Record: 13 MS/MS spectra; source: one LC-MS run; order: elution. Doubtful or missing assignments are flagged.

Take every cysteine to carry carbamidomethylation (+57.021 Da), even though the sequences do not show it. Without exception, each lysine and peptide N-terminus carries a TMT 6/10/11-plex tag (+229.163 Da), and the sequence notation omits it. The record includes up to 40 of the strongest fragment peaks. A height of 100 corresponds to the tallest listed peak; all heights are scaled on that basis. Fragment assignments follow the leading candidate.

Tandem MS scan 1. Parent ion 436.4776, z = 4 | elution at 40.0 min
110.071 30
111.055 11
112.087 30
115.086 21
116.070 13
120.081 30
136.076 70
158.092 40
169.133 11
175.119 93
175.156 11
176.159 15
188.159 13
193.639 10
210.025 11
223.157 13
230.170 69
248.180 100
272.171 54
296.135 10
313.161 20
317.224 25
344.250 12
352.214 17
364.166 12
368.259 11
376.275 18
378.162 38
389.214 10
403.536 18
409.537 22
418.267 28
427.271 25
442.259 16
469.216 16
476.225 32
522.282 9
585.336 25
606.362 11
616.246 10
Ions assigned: y1 (175.119) | tag ion (230.170) | y1-NH3 (158.092) | imm. F (120.081) | imm. R-NH3 (112.087) | y5 (585.336) | b1(2+) (193.639) | y3 (389.214) | y9(2+) (522.282)
Possible sequences:
* RS[Phospho]FSSQRPVVDR (0.65)
* RSFS[Phospho]SQRPVVDR (0.15)
* RSFSS[Phospho]QRPVVDR (0.10)
Localization is not certain.

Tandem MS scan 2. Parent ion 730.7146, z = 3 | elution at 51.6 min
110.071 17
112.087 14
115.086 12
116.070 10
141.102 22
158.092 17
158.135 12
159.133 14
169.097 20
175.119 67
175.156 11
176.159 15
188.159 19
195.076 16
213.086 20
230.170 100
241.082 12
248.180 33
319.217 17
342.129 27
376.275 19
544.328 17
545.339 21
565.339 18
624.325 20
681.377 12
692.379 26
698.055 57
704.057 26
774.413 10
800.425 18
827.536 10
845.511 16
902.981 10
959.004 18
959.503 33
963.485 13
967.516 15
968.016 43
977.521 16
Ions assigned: tag ion (230.170) | y1 (175.119) | precursor-H3PO4(3+) (698.055) | y5 (545.339) | y11-H3PO4(2+) (624.325) | y8-H3PO4 (800.425) | b5(2+) (565.339) | y1-NH3 (158.092) | b3 (845.511) | imm. R-NH3 (112.087) | y9-H3PO4 (963.485) | b7-H3PO4(2+) (681.377) | b9-H3PO4(2+) (774.413) | b12-H3PO4(2+) (902.981)
Possible sequences:
* KEEQRYS[Phospho]GELSGIR (0.99)
Modified residues: phosphorylation on S7
Mass error: -1.3 ppm
Backbone bonds with an ion: 4 of 13

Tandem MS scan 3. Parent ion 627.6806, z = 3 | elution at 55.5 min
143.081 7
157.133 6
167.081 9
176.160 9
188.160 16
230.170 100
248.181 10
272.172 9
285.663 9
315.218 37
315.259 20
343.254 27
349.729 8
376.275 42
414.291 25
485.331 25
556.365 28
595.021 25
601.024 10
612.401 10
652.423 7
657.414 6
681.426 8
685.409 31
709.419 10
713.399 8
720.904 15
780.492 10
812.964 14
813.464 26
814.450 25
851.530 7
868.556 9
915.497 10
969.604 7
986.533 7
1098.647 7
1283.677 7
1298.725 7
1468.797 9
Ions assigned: tag ion (230.170) | y1 (376.275) | y3(2+) (315.218) | b5 (685.409) | b4 (556.365) | b1 (343.254) | b3 (485.331) | b6 (814.450) | b2 (414.291) | precursor-H3PO4(3+) (595.021) | a1 (315.259) | y12-H3PO4(2+) (720.904) | b7 (915.497) | y3-NH3 (612.401) | y6-H3PO4 (868.556) | y4-H3PO4(2+) (349.729) | y10-H3PO4 (1298.725) | y7-H3PO4 (969.604) | b8 (986.533) | y8-H3PO4 (1098.647) | internal AA (143.081) | a5 (657.414)
Possible sequences:
* LAAAEETAVS[Phospho]PRK (0.99)
Modified residues: phosphorylation on S10
Mass error: +1.4 ppm
Backbone bonds with an ion: 10 of 12

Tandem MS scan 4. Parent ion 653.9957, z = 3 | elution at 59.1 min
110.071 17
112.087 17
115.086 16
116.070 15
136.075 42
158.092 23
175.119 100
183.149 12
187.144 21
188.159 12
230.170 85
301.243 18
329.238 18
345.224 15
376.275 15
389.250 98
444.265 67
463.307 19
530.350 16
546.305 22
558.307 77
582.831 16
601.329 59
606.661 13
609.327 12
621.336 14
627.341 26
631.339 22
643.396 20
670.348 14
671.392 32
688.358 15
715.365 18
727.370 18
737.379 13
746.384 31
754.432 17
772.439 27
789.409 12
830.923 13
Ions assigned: y1 (175.119) | y3 (389.250) | tag ion (230.170) | b3 (558.307) | b2 (444.265) | y5 (601.329) | imm. Y (136.075) | b4 (671.392) | b5 (772.439) | y1-NH3 (158.092) | b7(2+) (546.305) | b9-H3PO4(2+) (631.339) | a4 (643.396) | a1 (301.243) | b1 (329.238) | imm. R-NH3 (112.087) | b5-H2O (754.432) | y6-H3PO4 (670.348) | precursor-H3PO4(3+) (621.336) | b11-H3PO4(2+) (737.379)
Possible sequences:
* VDNLTYRTS[Phospho]PDTLR (0.70)
* VDNLTYRT[Phospho]SPDTLR (0.20)
* VDNLT[Phospho]YRTSPDTLR (0.10)
Localization is not certain.

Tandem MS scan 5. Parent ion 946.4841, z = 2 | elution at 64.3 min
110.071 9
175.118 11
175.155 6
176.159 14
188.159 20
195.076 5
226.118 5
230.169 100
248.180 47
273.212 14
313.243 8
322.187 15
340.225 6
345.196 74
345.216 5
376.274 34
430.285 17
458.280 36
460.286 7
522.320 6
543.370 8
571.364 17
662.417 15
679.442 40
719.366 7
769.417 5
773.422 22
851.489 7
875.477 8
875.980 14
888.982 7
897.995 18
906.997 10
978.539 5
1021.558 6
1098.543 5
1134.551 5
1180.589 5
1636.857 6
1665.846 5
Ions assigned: tag ion (230.169) | b1 (345.196) | y3 (679.442) | b2 (458.280) | y1 (376.274) | b5 (773.422) | a2 (430.285) | b3 (571.364) | y3-NH3 (662.417) | a3 (543.370) | y5 (851.489) | y7-H3PO4 (1021.558)
Possible sequences:
* DIISDT[Phospho]SGDFRK (0.55)
* DIISDTS[Phospho]GDFRK (0.40)
Localization is not certain.

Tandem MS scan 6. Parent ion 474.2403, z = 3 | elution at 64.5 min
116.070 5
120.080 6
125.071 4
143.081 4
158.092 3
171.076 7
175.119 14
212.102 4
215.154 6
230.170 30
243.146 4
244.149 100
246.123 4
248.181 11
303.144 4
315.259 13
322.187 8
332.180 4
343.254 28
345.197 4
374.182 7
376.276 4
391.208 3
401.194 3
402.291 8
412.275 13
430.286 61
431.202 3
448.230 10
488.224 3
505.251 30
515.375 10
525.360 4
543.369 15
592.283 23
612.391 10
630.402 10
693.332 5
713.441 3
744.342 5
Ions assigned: b2 (430.286) | tag ion (230.170) | y5-H3PO4 (505.251) | b1 (343.254) | y6-H3PO4 (592.283) | b3 (543.369) | y1 (175.119) | a1 (315.259) | b2-H2O (412.275) | b4-H2O (612.391) | y4-H3PO4 (448.230) | b4 (630.402) | a3 (515.375) | y2 (322.187) | a2 (402.291) | imm. F (120.080) | y7-H3PO4 (693.332) | b3-H2O (525.360) | y1-NH3 (158.092) | y3-H3PO4 (391.208) | b5-H2O (713.441)
Possible sequences:
* ISISTSGGS[Phospho]FR (0.99)
Modified residues: phosphorylation on S9
Mass error: +2.0 ppm
Backbone bonds with an ion: 6 of 10

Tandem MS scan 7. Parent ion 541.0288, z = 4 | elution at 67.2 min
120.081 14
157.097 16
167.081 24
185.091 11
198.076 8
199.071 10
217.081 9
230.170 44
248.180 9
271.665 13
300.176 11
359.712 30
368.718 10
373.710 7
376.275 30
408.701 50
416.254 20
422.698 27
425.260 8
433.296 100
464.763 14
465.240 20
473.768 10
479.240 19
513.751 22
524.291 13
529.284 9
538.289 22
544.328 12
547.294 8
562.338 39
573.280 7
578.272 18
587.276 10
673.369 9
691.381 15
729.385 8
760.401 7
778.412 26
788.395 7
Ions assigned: y2 (433.296) | tag ion (230.170) | y3 (562.338) | y1 (376.275) | b5(2+) (422.698) | y5 (778.412) | internal PS-H2O (167.081) | b7-H2O(2+) (513.751) | b8-H3PO4(2+) (538.289) | b6(2+) (479.240) | b8-H2O(2+) (578.272) | internal PS-CO (157.097) | y4 (691.381) | imm. F (120.081) | b3-H3PO4(2+) (271.665) | y3-H2O (544.328) | b4-H3PO4(2+) (300.176) | internal PS (185.091) | internal SE-H2O (199.071) | b7-H3PO4(2+) (473.768) | b8(2+) (587.276) | y4-H2O (673.369) | internal SE (217.081) | b5-H3PO4(2+) (373.710) | y5-H2O (760.401)
Possible sequences:
* RSS[Phospho]GFISELPSEEGK (0.65)
* RS[Phospho]SGFISELPSEEGK (0.35)
Localization is not certain.

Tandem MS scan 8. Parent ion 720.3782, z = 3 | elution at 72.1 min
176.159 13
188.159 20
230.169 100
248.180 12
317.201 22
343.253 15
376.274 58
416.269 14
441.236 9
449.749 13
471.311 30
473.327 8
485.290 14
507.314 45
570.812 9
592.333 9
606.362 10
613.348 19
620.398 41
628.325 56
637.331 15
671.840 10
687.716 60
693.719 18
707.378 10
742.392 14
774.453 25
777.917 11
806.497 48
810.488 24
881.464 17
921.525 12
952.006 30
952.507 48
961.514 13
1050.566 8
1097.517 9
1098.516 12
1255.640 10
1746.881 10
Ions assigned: tag ion (230.169) | precursor-H3PO4(3+) (687.716) | y1 (376.274) | b9-H3PO4(2+) (628.325) | y5 (806.497) | y2 (507.314) | y3 (620.398) | b1 (317.201) | b4-H3PO4 (613.348) | b3-H3PO4 (485.290) | b5-H3PO4 (742.392) | b2 (416.269) | b6-H3PO4(2+) (449.749) | y6 (921.525) | b12-H3PO4(2+) (777.917) | b9-H3PO4 (1255.640) | b10-H3PO4(2+) (671.840) | b8-H3PO4(2+) (570.812) | y7 (1050.566)
Possible sequences:
* SVS[Phospho]QERLEDSVLMK (0.99)
Modified residues: phosphorylation on S3
Mass error: +0.8 ppm
Backbone bonds with an ion: 8 of 13

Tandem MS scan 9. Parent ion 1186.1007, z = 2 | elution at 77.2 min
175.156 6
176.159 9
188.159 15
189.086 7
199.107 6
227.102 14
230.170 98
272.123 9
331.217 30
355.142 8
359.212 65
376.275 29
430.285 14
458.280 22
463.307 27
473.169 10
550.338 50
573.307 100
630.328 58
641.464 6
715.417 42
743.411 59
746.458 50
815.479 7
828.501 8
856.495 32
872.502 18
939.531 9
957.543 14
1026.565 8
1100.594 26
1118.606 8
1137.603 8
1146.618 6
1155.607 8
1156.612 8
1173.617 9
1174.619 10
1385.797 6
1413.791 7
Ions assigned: b3 (573.307) | tag ion (230.170) | b1 (359.212) | b5 (743.411) | b4 (630.328) | y5 (746.458) | y3 (550.338) | a5 (715.417) | b6 (856.495) | a1 (331.217) | y1 (376.275) | y2 (463.307) | y9-H3PO4 (1100.594) | b2 (458.280) | y7-H3PO4 (872.502) | internal EP (227.102) | b7 (957.543) | a2 (430.285) | b9 M+1 (1174.619) | b9 (1173.617) | internal VDG (272.123) | b7-H2O (939.531) | b9-H2O M+1 (1156.612) | a6 (828.501) | b9-H2O (1155.607) | b8-H2O (1026.565) | y6-H3PO4 (815.479) | internal TS (189.086) | internal EP-CO (199.107)
Possible sequences:
* EVDGLLTSEPMGS[Phospho]PVSSK (0.99)
Modified residues: phosphorylation on S13
Mass error: +3.1 ppm
Backbone bonds with an ion: 12 of 17

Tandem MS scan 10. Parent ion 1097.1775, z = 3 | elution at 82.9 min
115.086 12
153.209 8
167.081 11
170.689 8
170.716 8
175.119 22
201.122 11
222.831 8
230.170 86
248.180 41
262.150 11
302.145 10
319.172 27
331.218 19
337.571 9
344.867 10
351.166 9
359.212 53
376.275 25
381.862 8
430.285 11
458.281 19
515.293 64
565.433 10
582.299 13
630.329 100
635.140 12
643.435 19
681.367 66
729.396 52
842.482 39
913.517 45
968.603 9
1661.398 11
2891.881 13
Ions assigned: b4 (630.329) | tag ion (230.170) | y7-H3PO4 (681.367) | b1 (359.212) | b5 (729.396) | b7 (913.517) | b6 (842.482) | y3 (319.172) | y1 (175.119) | b2 (458.281) | a1 (331.218) | a2 (430.285) | y2 (262.150) | y3-NH3 (302.145)
Possible sequences:
* EVGDVIALS[Phospho]DITSSGAADRSQEPS[Phospho]PVGSR (0.50)
* EVGDVIALSDITSSGAADRS[Phospho]QEPS[Phospho]PVGSR (0.10)
* EVGDVIALSDITS[Phospho]SGAADRSQEPS[Phospho]PVGSR (0.10)
* EVGDVIALSDITSS[Phospho]GAADRSQEPS[Phospho]PVGSR (0.10)
Localization is not certain.

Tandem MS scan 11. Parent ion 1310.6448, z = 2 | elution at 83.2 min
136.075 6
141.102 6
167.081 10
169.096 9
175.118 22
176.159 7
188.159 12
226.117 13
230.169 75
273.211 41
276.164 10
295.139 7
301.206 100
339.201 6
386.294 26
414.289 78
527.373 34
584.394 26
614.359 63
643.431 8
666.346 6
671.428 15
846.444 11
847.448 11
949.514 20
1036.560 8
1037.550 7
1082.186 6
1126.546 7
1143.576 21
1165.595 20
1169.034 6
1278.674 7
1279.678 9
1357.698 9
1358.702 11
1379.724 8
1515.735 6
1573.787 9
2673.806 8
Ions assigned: b1 (301.206) | b2 (414.289) | tag ion (230.169) | y5 (614.359) | a1 (273.211) | b3 (527.373) | b4 (584.394) | a2 (386.294) | y1 (175.118) | y10-H3PO4 (1143.576) | b9 (1165.595) | b7 (949.514) | b5 (671.428) | internal PQ (226.117) | y7-H3PO4 M+1 (847.448) | y12-H3PO4 M+1 (1358.702) | y7-H3PO4 (846.444) | y2 (276.164) | internal PA (169.096) | y14-H3PO4 (1573.787) | y12-H3PO4 (1357.698) | b10 M+1 (1279.678) | a5 (643.431) | b11 (1379.724) | b10 (1278.674) | imm. Y (136.075) | internal PQL (339.201) | internal PA-CO (141.102)
Possible sequences:
* AILGSYDSELTPAEYS[Phospho]PQLTR (0.99)
Modified residues: phosphorylation on S16
Mass error: +3.0 ppm
Backbone bonds with an ion: 12 of 20

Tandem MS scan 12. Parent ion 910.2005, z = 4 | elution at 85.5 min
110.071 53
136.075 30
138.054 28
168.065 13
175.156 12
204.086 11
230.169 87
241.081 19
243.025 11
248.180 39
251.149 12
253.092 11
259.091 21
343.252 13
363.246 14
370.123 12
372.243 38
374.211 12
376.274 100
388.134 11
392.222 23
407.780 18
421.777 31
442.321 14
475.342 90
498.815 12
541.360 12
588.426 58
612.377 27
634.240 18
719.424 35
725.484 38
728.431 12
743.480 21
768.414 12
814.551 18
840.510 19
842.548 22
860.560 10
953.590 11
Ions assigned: y1 (376.274) | y2 (475.342) | tag ion (230.169) | y3 (588.426) | imm. H (110.071) | b3-H3PO4(2+) (372.243) | y4 (725.484) | b10-H3PO4(2+) (719.424) | b4-H3PO4(2+) (421.777) | b8-H3PO4(2+) (612.377) | b4-H3PO4 (842.548) | b3-H3PO4 (743.480) | internal EE (259.091) | y5 (840.510) | internal EE-H2O (241.081) | y4(2+) (363.246) | b6-H3PO4(2+) (498.815) | internal HL (251.149) | b10(2+) (768.414) | internal EEE-H2O (370.123) | internal EEE (388.134) | internal DH (253.092) | y6 (953.590)
Possible sequences:
* SKS[Phospho]VPGLNVDMEEEEEEEDIDHLVK (0.60)
* S[Phospho]KSVPGLNVDMEEEEEEEDIDHLVK (0.30)
Localization is not certain.

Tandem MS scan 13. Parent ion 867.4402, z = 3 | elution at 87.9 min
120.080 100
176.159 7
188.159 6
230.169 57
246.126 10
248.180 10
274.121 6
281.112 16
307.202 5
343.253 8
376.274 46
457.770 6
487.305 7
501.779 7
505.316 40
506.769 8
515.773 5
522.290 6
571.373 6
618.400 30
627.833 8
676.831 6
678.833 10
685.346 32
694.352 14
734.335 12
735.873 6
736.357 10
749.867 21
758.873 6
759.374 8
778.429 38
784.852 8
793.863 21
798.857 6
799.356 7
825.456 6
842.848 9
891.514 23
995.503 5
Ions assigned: tag ion (230.169) | y1 (376.274) | y2 (505.316) | y4 (778.429) | b10-H3PO4(2+) (685.346) | y3 (618.400) | y5 (891.514) | b11-H3PO4(2+) (749.867) | b10(2+) (734.335) | internal LC-CO (246.126) | b7-H3PO4(2+) (506.769) | b9-H3PO4(2+) (627.833) | b1 (343.253) | b11(2+) M+1 (799.356) | y2-H2O (487.305) | b11(2+) (798.857) | internal LC (274.121) | b3(2+) (307.202)
Possible sequences:
* LNRSNS[Phospho]ELEDEILCLEK (0.65)
* LNRS[Phospho]NSELEDEILCLEK (0.30)
Localization is not certain.

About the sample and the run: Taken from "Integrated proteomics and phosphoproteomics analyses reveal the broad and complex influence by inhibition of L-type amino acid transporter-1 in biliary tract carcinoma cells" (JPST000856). The sample was sourced from Homo sapiens. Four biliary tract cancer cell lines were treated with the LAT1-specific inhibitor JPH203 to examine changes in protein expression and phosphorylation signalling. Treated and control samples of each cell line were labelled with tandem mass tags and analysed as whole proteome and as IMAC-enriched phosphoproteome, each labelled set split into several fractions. Sample conditions: strain: KKU-213; material: biliary tract cancer cells; extract: IMAC phosphopeptide enrichment. The protein sample was treated with trypsin for digestion. Measured on Q Exactive.